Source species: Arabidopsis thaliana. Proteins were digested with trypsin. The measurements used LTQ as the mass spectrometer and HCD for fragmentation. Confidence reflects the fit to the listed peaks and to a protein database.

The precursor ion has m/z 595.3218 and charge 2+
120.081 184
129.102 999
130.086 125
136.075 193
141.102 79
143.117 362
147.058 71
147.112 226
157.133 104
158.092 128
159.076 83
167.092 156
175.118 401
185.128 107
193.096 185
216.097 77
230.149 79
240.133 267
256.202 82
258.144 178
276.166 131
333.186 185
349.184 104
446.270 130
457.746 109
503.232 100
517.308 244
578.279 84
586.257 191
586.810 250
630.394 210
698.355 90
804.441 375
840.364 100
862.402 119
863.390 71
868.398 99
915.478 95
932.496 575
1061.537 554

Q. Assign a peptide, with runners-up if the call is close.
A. KEQC(pam)LALGTR - fairly confident

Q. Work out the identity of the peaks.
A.
LA-CO internal 157.133
y1-NH3 158.092
GT internal 159.076
y1 175.118
LA internal 185.128
a2 230.149
b2-H2O 240.133
b2 258.144
y2 276.166
y3 333.186
y4 446.270
y5 517.308
parent-NH3^2 586.810
y6 630.394
y7 804.441
y8 932.496
y9 1061.537

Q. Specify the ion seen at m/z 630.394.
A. m/z 630.394 is labelled y6, which refers to the last 6 residues (LALGTR), charge 1+.

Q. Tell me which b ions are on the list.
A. b2.

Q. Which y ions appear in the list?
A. y1, y2, y3, y4, y5, y6, y7, y8 and y9.